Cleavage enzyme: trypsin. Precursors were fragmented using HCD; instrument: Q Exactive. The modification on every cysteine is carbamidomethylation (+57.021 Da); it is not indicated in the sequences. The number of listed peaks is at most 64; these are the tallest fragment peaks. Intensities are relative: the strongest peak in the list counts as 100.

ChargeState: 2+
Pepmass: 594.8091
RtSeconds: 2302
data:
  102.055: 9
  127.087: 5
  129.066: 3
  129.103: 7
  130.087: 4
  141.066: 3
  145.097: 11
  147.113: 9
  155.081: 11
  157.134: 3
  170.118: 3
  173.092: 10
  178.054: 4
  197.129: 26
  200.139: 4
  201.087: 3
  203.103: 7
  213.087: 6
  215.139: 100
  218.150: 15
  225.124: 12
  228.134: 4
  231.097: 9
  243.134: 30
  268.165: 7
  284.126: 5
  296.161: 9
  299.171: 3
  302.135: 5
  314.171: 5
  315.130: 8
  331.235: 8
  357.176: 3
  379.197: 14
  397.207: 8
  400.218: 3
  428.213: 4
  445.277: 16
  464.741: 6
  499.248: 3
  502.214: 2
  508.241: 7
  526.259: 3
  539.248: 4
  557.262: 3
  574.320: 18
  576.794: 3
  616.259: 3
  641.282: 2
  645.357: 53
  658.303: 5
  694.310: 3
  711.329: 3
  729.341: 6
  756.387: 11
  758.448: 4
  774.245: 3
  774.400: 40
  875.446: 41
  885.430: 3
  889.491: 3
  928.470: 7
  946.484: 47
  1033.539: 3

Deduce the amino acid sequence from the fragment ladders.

The neutral mass of the precursor (m/z 594.8091, 2+) is 1187.604 Da.

Beginning at water plus a proton (19.018), read the y ions from the C-terminus:
y1 147.113: +128.095 = K
y2 218.150: +71.037 = A
y3 331.235: +113.085 = L/I
y4 445.277: +114.042 = N
y5 574.320: +129.043 = E
y6 645.357: +71.037 = A
y7 774.400: +129.043 = E
y8 875.446: +101.046 = T
y9 946.484: +71.038 = A
Step from the last y ion to MH+: 242.13 = perhaps E + L/I, or K + N (order unknown)

b ladder (N-terminus first), start = proton (1.007):
b2 243.134: +242.127 = perhaps E + L/I, or K + N (order unknown)
b3 314.171: +71.037 = A

So far the sequence reads {242.127}ATEAENLAK, with masses in place of the unread parts. Any L could be I.

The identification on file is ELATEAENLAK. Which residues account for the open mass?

242.127 Da is EL, whose residues add up to 242.127.
Peptide mass: 1187.603 Da (calculated).

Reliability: 99%
Fragment assignments: a2 = 215.139 | y6 = 645.357 | y9 = 946.484 | y8 = 875.446 | y7 = 774.400 | b2 = 243.134 | y5 = 574.320 | y4 = 445.277 | y2 = 218.150 | b2-H2O = 225.124 | y7-H2O = 756.387 | internal AT-CO = 145.097 | internal AT-H2O = 155.081 | internal AT = 173.092 | y1 = 147.113 | b3-H2O = 296.161 | a1 = 102.055 | internal TE = 231.097 | b4-H2O = 397.207 | y3 = 331.235 | internal AEN = 315.130 | internal TE-CO = 203.103 | y1-H2O = 129.103 | y9-H2O = 928.470 | internal TE-H2O = 213.087 | y9-H2O^2+ = 464.741 | internal ATE-H2O = 284.126 | b3 = 314.171 | internal ATE = 302.135 | internal AENL = 428.213 | y1-NH3 = 130.087 | internal NL = 228.134 | y2-H2O = 200.139 | internal EA = 201.087 | internal ENL = 357.176 | internal NLA = 299.171